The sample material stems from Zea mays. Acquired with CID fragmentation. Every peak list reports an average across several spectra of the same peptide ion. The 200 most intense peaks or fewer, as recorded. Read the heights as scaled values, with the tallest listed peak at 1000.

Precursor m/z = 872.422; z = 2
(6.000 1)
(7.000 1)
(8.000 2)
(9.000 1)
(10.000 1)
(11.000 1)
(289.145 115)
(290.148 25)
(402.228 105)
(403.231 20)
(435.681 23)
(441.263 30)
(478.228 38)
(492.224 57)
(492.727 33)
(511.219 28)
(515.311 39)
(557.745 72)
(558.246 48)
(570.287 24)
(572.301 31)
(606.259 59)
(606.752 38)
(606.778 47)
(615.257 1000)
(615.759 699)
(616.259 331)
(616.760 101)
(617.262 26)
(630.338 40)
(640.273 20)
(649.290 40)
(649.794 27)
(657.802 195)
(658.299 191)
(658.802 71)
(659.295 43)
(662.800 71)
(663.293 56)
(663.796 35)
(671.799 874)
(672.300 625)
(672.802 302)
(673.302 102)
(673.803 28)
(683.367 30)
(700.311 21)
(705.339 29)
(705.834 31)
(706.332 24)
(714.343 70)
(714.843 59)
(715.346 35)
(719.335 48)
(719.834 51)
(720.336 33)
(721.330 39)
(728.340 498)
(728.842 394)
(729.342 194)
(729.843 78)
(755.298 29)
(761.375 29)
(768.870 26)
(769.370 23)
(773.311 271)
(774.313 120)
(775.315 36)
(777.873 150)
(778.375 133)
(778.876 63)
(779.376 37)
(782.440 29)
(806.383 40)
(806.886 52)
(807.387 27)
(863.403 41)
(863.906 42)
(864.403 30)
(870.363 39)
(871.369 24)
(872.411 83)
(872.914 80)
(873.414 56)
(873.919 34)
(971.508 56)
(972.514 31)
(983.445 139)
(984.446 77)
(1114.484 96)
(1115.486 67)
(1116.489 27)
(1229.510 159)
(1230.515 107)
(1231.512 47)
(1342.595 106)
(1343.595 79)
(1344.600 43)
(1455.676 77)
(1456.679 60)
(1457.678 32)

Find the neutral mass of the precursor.
The expression (m/z − 1.00728) × 2 evaluates to 1742.829 Da.

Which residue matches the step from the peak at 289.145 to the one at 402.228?
The spacing of 113.083 matches leucine or isoleucine (L/I), whose residue mass is 113.084.

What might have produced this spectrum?
TGNHTFDPLMDLLVGN, firm, 99%

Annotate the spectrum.
mz,ion
289.145,y3+ +VGN
402.228,y4+ +L
515.311,y5+ +L
630.338,y6+ +D
761.375,y7+ +M
971.508,y9+ +PL
511.219,b5+
773.311,b7+ +FD
870.363,b8+ +P
435.681,b8++
983.445,b9+ +L
492.224,b9++
1114.484,b10+ +M
557.745,b10++
1229.510,b11+ +D
615.257,b11++
1342.595,b12+ +L
671.799,b12++
1455.676,b13+ +L
728.340,b13++
777.873,b14++ +V
806.383,b15++ +G
640.273,b6-H2O+
755.298,b7-H2O+
662.800,b12-H2O++
719.335,b13-H2O++
768.870,b14-H2O++
863.403,precursor-H2O++
872.411,precursor++
441.263,int. DLLV
570.287,int. PLMDL
683.367,int. PLMDLL
290.148,y3+ 13C
403.231,y4+ 13C
492.727,b9++ 13C
558.246,b10++ 13C
615.759,b11++ 13C
616.259,b11++ 13C2
616.760,b11++ 13C3
663.293,b12-H2O++ 13C
663.796,b12-H2O++ 13C2
672.300,b12++ 13C
672.802,b12++ 13C2
673.302,b12++ 13C3
719.834,b13-H2O++ 13C
720.336,b13-H2O++ 13C2
728.842,b13++ 13C
729.342,b13++ 13C2
729.843,b13++ 13C3
769.370,b14-H2O++ 13C
774.313,b7+ 13C
775.315,b7+ 13C2
778.375,b14++ 13C
778.876,b14++ 13C2
779.376,b14++ 13C3
806.886,b15++ 13C
807.387,b15++ 13C2
863.906,precursor-H2O++ 13C
864.403,precursor-H2O++ 13C2
871.369,b8+ 13C
872.914,precursor++ 13C
873.414,precursor++ 13C2
873.919,precursor++ 13C3
972.514,y9+ 13C
984.446,b9+ 13C
1115.486,b10+ 13C
1116.489,b10+ 13C2
1230.515,b11+ 13C
1231.512,b11+ 13C2
1343.595,b12+ 13C
1344.600,b12+ 13C2
1456.679,b13+ 13C
1457.678,b13+ 13C2

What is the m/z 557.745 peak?
The identity of the m/z 557.745 peak is b10++: the first 10 residues (TGNHTFDPLM), charge 2+.

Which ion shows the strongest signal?
m/z 615.257 represents b11++, namely the first 11 residues (TGNHTFDPLMD), charge 2+.

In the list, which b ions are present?
b5, b7, b8, b9, b10, b11, b12, b13, b14 and b15.

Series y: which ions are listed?
y3, y4, y5, y6, y7 and y9.